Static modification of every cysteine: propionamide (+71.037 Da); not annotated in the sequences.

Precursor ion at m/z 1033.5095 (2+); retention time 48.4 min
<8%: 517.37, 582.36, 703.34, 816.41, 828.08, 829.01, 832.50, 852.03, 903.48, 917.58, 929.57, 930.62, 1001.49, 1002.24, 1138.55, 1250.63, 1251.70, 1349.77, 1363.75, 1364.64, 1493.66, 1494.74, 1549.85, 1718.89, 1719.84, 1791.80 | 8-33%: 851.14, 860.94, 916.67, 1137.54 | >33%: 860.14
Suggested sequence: YAIPQGSVISM[Oxidation]AEGEEIQK
Chance of being right: 0.99
Calculated mass: 2065.0038 Da
Precursor mass error: +0.3 ppm
Residues the ladder does not order: Y1-A2, P4-Q5, G6-V8, S10-M11, G14-E15, E16-K19
Fragment matches: [(860.14, "y16 2+"), (916.67, "y17 2+"), (851.14, "y16-H2O 2+"), (1137.54, "y10"), (1250.63, "y11"), (1138.55, "y10 13C"), (929.57, "b9"), (1718.89, "y16"), (1251.70, "y11 13C"), (703.34, "y6"), (1493.66, "y14"), (1719.84, "y16 13C"), (816.41, "b8"), (1494.74, "y14 13C"), (1363.75, "b13"), (1549.85, "b15"), (903.48, "y8"), (517.37, "y4"), (832.50, "y7"), (930.62, "b9 13C"), (1364.64, "b13 13C")]

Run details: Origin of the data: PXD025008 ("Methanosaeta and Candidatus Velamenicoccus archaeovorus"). Recorded for this sample: run type: fraction series; organism: Methanosaeta and Candidatus Velamenicoccus archaeovorus (enrichment culture); material: cells; medium: methanogenic medium with limonene as carbon source; fraction: gel slice 01. Proteolysis: trypsin. Which instrument and fragmentation? LTQ Orbitrap Velos and CID. Fragments were measured at unit resolution, so match them within 0.5 m/z.